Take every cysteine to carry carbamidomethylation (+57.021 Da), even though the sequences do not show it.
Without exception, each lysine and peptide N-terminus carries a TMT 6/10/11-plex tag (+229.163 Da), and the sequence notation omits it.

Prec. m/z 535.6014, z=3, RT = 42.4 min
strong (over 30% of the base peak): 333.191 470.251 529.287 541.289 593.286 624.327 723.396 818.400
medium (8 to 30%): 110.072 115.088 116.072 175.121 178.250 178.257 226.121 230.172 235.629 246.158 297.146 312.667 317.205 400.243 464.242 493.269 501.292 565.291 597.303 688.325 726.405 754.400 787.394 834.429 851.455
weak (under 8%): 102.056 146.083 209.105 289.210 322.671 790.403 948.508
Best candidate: SM(ox)EPQVM(ox)AHSAR
Estimated probability: 99%
Theoretical neutral mass: 1603.7650 Da | Error: +10.8 ppm | Protein: Peptidase C45 acyl-coenzyme A:6-aminopenicillanic acid acyl-transferase (Dhaf_3984, B8FSY1) | Location: 259-270 | Precursor neutral mass: 1603.782 Da | Order not fixed by the main ion series: P4-Q5
Ions assigned: 175.121 [y_1], 246.158 [y_2], 333.191 [y_3], 470.251 [y_4], 235.629 [y_4++], 541.289 [y_5], 688.325 [y_6], 787.394 [y_7], 317.205 [b_1], 464.242 [b_2], 593.286 [b_3], 818.400 [b_5], 624.327 [y_6-CH4SO], 723.396 [y_7-CH4SO], 851.455 [y_8-CH4SO], 948.508 [y_9-CH4SO], 400.243 [b_2-CH4SO], 529.287 [b_3-CH4SO], 754.400 [b_5-CH4SO], 289.210 [a_1], 565.291 [a_3], 790.403 [a_5], 209.105 [int(AH)], 226.121 [int(PQ)], 102.056 [imm E], 110.072 [imm H], 230.172 [whole tag]

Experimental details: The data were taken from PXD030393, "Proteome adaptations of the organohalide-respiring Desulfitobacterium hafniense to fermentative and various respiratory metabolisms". Biological source: Desulfitobacterium hafniense DCB-2. Experimental condition: strain: DCB-2; material: cells; extract: OFF-Gel peptide fraction; fraction: 09. Digested with trypsin. How were the spectra acquired? On Orbitrap Fusion Lumos, using HCD.